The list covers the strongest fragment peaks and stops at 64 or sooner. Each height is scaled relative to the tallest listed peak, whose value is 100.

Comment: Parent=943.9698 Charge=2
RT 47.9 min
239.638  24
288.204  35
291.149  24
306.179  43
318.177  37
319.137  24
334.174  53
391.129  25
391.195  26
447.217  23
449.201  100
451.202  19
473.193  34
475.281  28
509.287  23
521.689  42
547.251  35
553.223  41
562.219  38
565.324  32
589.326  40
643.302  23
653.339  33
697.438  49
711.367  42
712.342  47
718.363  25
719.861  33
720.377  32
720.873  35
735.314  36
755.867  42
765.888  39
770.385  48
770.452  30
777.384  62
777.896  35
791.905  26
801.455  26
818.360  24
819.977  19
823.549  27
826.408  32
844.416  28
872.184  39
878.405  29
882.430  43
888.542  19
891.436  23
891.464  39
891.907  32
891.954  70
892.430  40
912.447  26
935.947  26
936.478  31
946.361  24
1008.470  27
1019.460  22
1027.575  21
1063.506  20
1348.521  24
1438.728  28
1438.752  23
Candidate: [+57.0215]-LYDPASGTISLDGHDIR
Chance of being right: 0.35
Ions assigned:
288.204: y2
712.342: y6
912.447: y8
1438.728: y14
719.861: y14(2+)
777.384: y15(2+)
334.174: b2
449.201: b3
711.367: y14-NH3(2+)
306.179: a2

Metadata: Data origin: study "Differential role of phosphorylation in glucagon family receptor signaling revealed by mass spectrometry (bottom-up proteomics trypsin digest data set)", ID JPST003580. The sample comes from Homo sapiens. Conditions of this sample: strain: FreeStyle 293-F; material: cells; treatment: biotinylated GCGR agonist; dose: 1 µM; time: 10 min. Enzyme: trypsin.